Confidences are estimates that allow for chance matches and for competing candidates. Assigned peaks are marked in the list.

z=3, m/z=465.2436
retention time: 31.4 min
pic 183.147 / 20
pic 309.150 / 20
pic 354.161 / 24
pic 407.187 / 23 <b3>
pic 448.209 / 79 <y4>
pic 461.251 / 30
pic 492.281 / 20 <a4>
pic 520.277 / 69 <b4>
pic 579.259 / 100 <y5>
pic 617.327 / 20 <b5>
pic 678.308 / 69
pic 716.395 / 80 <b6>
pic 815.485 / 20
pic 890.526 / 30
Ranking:
* KYDIPVVMDSAR (prob. 99%)
Mods: none
Elemental formula: C61H100N16O19S
Matched intensity: 65%
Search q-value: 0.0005
Protein's organism: Escherichia coli
Residues the ladder does not order: K1-D3, D9-R12

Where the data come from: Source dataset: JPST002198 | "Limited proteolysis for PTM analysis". Purified protein subjected to limited proteolysis with trypsin; peptides analysed by LC-MS/MS on a TripleTOF 5600. Cleaved with trypsin. Spectrometer: TripleTOF 5600.